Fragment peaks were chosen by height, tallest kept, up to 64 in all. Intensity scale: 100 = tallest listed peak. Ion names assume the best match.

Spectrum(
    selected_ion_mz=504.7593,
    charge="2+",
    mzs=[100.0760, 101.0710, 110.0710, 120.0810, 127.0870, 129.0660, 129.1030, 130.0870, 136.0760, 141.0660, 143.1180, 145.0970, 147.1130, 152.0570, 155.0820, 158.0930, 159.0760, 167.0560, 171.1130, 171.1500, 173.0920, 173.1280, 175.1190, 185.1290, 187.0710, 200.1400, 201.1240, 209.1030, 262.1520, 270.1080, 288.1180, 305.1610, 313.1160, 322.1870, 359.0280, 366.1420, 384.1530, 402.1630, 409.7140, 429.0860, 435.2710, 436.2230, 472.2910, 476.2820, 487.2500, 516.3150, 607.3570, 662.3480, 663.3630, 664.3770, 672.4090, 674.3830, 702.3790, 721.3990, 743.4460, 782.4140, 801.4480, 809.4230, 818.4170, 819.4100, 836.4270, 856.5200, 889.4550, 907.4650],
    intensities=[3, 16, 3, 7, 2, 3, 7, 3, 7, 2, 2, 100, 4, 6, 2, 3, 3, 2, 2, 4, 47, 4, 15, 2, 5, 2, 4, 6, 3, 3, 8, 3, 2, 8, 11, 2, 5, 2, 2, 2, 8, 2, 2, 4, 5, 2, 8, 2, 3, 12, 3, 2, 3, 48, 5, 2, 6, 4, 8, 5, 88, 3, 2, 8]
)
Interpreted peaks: 145.0970 -> a2, 836.4270 -> y8, 721.3990 -> y7, 173.0920 -> b2, 175.1190 -> y1, 664.3770 -> y6, 322.1870 -> y2, 435.2710 -> y3, 607.3570 -> y5, 818.4170 -> y8-H2O, 907.4650 -> y9, 288.1180 -> b3, 120.0810 -> F immonium, 187.0710 -> internal AD, 384.1530 -> b5-H2O, 270.1080 -> b3-H2O, 158.0930 -> y1-NH3, 305.1610 -> y2-NH3, 159.0760 -> internal GT, 889.4550 -> y9-H2O, 402.1630 -> b5, 155.0820 -> b2-H2O, 141.0660 -> internal GT-H2O, 409.7140 -> y8-H2O++, 185.1290 -> internal AI
Interpretation: TADGGTAIFR (0.99)
Molecular formula: C43H69N13O15 | Precursor mass error: +0.4 ppm | Matched intensity: 72% | Cleavages seen: 8 of 9 | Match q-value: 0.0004 | Source protein: Branched-chain-amino-acid aminotransferase (ilvE-1, Q2T0T3) | Location: 46-55 | Taxon: Burkholderia thailandensis | Order not shown by the fragments: T6-A7

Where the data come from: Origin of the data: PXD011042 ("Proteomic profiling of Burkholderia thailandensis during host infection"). Species in the dataset: Homo sapiens and Burkholderia thailandensis. Recorded for this sample: extract: total lysate (input); fraction: gel band 10. enzyme=trypsin. What were the spectra measured on? Q Exactive.